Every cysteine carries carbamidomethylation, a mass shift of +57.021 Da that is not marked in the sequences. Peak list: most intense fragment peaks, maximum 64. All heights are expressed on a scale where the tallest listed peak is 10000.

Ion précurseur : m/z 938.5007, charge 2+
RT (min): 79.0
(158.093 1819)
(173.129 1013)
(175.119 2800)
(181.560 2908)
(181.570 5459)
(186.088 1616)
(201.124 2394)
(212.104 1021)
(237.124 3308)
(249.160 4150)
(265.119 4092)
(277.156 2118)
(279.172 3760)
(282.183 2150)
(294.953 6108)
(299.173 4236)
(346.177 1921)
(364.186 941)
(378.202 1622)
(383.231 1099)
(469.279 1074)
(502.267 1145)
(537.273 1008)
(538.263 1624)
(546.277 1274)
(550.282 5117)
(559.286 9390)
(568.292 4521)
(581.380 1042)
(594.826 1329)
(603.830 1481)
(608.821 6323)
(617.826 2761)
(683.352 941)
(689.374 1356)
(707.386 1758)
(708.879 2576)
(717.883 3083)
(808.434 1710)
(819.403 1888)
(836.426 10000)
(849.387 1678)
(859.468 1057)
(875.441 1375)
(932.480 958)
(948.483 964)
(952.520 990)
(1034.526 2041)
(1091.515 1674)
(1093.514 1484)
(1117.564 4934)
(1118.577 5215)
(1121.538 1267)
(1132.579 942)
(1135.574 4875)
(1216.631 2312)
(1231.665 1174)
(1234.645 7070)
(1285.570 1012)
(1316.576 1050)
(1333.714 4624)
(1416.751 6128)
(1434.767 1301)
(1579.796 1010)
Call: NAIK(ac)THEPTTVVTYLF 99%
Formula: C87H134N20O26 | Monoisotopic mass: 1874.9778 Da | Protein's organism: Saccharomyces cerevisiae
Assignments:
836.426 b7
559.286 b10-18^2+
1234.645 b11
608.821 b11-18^2+
1416.751 b13-18
1117.564 b10-18
1135.574 b10
1333.714 b12
568.292 b10^2+
299.173 b3
249.160 int(YL-28)
265.119 int(TY)
279.172 y2
237.124 int(TY-28)
717.883 b13^2+
617.826 b11^2+
708.879 b13-18^2+
201.124 int(TV)
1216.631 b11-18
277.156 int(YL)
1034.526 b9
346.177 int(VTY-18)
819.403 b7-17
158.093 a2
707.386 b6
808.434 a7
538.263 int(K(ac)THE)
378.202 int(TYL)
186.088 b2
689.374 b6-18
1434.767 b13
469.279 b4
173.129 int(TV-28)
364.186 int(VTY)

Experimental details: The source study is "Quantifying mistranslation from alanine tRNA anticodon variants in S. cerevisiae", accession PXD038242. The sample originates from Saccharomyces cerevisiae. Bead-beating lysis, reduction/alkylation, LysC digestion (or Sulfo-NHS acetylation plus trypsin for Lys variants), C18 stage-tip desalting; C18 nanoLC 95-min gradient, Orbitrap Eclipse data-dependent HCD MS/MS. Experimental condition: material: cells; medium: medium lacking leucine and uracil. Enzymatic digestion was performed using trypsin. The instrument in this experiment was Orbitrap Eclipse; ions were fragmented by HCD.